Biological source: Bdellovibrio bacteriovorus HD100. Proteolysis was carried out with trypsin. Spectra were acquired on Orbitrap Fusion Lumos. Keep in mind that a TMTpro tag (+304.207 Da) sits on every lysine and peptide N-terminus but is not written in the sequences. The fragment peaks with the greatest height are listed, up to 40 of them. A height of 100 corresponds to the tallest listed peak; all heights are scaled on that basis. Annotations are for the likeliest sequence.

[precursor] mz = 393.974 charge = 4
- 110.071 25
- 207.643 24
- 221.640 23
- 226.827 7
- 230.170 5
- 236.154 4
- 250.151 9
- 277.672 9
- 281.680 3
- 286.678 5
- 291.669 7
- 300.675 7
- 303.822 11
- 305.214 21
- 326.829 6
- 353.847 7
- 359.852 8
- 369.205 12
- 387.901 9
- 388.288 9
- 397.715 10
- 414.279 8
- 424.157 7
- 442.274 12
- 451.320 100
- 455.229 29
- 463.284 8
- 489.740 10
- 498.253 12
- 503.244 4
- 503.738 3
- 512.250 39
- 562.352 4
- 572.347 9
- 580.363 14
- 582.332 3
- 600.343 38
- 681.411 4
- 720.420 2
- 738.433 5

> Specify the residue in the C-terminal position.
It is lysine (K).

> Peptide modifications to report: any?
No, there is none to report.

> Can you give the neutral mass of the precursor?
Using (m/z − 1.00728) × 4, the mass is 1571.867 Da.

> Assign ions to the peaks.
m/z 110.071: H immonium
m/z 291.669: b3-18^2+
m/z 300.675: b3^2+
m/z 303.822: b6^3+
m/z 305.214: intact tag
m/z 369.205: b4^2+
m/z 397.715: b5^2+
m/z 424.157: int HGDN
m/z 451.320: y1
m/z 455.229: b6^2+
m/z 463.284: b2
m/z 503.244: b7-18^2+
m/z 503.738: b7-17^2+
m/z 512.250: b7^2+
m/z 572.347: a3
m/z 582.332: b3-18
m/z 600.343: b3

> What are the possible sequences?
#1 GTHHGDNVK 0.99

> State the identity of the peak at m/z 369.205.
That's b4^2+ at m/z 369.205, in other words the first 4 residues (GTHH), charge 2+.

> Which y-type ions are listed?
y1.